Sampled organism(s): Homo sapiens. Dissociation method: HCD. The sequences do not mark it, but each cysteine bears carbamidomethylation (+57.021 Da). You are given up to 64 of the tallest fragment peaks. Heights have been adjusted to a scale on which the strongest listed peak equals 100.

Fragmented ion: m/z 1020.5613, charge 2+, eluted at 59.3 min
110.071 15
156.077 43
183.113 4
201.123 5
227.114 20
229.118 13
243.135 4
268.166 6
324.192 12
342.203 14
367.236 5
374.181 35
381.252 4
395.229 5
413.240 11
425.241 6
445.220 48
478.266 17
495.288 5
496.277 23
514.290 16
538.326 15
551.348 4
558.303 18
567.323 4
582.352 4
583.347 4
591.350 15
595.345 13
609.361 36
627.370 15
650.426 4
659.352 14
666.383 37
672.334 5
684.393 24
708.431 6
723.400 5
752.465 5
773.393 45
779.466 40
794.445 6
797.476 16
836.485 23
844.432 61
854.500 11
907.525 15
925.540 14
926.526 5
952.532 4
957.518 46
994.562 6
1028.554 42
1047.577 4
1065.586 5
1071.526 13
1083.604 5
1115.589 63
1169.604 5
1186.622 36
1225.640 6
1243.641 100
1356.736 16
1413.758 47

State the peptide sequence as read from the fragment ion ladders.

With m/z 1020.5613 and charge 2+, the precursor has a neutral mass of 2039.108 Da.

y ions read from the C-terminal end; the starting point is water plus a proton (19.018):
y1 156.077: +137.059 = H
y2 227.114: +71.037 = A
y3 374.181: +147.067 = F
y4 445.220: +71.039 = A
y5 558.303: +113.083 = L/I
y6 659.352: +101.049 = T
y7 773.393: +114.041 = N
y8 844.432: +71.039 = A
y9 957.518: +113.086 = L/I
y10 1028.554: +71.036 = A
y11 1115.589: +87.035 = S
y12 1186.622: +71.033 = A
y13 1243.641: +57.019 = G
y14 1356.736: +113.095 = L/I
y15 1413.758: +57.022 = G
Interval from the last y ion to the full peptide (MH+): 626.36 = a gap, left open

b ladder, read from the N-terminal end, beginning with a proton (1.007):
b2 229.118: +228.111 = a gap, perhaps D + L/I, or E + V, or M + P
b3 342.203: +113.085 = L/I
b4 413.240: +71.037 = A
b5 514.290: +101.050 = T
b6 627.370: +113.080 = L/I
b7 684.393: +57.023 = G
b8 797.476: +113.083 = L/I
b9 854.500: +57.024 = G
b10 925.540: +71.040 = A
b12 1083.604: +158.064 = a gap, perhaps A + S, or G + T

Reading, N- to C-terminus: [gap 228.111]LATLGLGASALANTLAFAH (unresolved stretches are given as masses). L is written for L/I.

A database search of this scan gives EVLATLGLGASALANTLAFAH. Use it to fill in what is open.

Gap 228.111 -> EV (228.111)
The peptide's calculated mass is 2039.105 Da.

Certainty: near certain
Fragment matches: imm H 110.071, y1 156.077, a2 201.123, y2 227.114, b2 229.118, b3-H2O 324.192, b3 342.203, y3 374.181, b4-H2O 395.229, b4 413.240, y4 445.220, b5-H2O 496.277, b5 514.290, y5 558.303, b6-H2O 609.361, b6 627.370, y6 659.352, b7-H2O 666.383, b7 684.393, y7 773.393, b8-H2O 779.466, b8 797.476, b9-H2O 836.485, y8 844.432, b9 854.500, b10-H2O 907.525, b10 925.540, y9 957.518, b11-H2O 994.562, y10 1028.554, b12-H2O 1065.586, b12 1083.604, y11 1115.589, y12-NH3 1169.604, y12 1186.622, y13-H2O 1225.640, y13 1243.641, y14 1356.736, y15 1413.758